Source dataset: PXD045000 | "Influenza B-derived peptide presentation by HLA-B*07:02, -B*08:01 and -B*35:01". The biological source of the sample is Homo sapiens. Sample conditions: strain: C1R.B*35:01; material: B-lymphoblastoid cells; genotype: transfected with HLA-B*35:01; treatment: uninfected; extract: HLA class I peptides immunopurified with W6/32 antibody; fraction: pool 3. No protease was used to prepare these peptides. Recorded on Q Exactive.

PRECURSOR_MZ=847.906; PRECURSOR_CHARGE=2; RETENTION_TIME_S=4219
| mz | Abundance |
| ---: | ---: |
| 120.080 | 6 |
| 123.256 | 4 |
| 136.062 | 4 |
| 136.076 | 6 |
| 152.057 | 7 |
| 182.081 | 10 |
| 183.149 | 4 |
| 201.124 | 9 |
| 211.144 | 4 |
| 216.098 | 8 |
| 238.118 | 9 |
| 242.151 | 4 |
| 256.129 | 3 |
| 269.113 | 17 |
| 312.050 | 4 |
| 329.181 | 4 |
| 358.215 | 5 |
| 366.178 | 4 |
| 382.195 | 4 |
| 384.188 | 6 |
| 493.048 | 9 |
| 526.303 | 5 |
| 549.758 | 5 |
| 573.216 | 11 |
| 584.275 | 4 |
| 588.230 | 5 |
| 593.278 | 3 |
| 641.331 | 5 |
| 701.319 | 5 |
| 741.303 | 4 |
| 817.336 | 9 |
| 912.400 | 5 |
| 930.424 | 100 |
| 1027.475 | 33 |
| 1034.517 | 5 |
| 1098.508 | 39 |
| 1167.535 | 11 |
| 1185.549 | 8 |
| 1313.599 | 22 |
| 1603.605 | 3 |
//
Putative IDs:
  LPFPADSSDPASQLSY: 0.98
Modified residues: none | Calculated monoisotopic mass: 1693.7835 Da | Backbone bonds with an ion: 11 of 15 | Source protein: Forkhead box protein M1 (FOXM1, Q08050) | Taxon: Homo sapiens | Neutral mass: 1693.797 Da | Residues whose order the peaks leave open: L1-P2, P4-A5, S7-D9
Peak labels: b9 at 930.424 | b11 at 1098.508 | b10 at 1027.475 | b13 at 1313.599 | y2 at 269.113 | b12-H2O at 1167.535 | int(PADSSD) at 573.216 | y1 at 182.081 | int(PAS-H2O) at 238.118 | int(LS) at 201.124 | int(SQ) at 216.098 | b12 at 1185.549 | immonium F at 120.080 | int(PASQ) at 384.188 | immonium Y at 136.076 | b9-H2O at 912.400 | b5 at 526.303 | b6 at 641.331 | b3 at 358.215 | int(SQL) at 329.181 | b2 at 211.144 | a2 at 183.149 | y3 at 382.195 | int(QL) at 242.151 | int(PAS) at 256.129